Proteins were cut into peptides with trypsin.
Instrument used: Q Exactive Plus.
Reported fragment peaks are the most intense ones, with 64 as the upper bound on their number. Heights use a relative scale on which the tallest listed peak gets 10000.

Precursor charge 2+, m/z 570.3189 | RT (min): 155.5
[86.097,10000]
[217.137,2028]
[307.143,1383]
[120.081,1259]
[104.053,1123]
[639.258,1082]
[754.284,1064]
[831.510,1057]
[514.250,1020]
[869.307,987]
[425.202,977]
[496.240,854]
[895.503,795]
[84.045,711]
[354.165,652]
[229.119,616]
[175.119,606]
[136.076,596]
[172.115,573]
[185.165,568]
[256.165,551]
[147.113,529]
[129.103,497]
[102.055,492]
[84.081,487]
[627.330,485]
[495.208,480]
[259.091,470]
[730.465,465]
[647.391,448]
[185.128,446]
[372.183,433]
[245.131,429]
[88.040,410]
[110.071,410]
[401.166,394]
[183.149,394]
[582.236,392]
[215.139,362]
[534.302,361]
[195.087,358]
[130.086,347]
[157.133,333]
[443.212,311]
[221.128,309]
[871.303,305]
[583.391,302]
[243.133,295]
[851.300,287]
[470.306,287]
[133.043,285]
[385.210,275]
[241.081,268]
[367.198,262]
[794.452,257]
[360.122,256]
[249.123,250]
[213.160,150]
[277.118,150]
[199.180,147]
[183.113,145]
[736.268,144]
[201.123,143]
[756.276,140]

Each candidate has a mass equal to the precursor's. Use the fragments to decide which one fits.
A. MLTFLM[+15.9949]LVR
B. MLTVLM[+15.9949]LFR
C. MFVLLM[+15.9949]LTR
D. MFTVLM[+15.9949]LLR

A, namely MLTFLM[+15.9949]LVR.

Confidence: 0.99
Explained peaks: L/I immonium 86.097 | a2 217.137 | F immonium 120.081 | M immonium 104.053 | y7-CH4SO 831.510 | y7 895.503 | y1 175.119 | int LV-CO 185.165 | y5 647.391 | b2 245.131 | int LT 215.139 | y4 534.302 | int TF-CO 221.128 | y5-CH4SO 583.391 | y4-CH4SO 470.306 | y6 794.452 | int TF 249.123 | int LV 213.160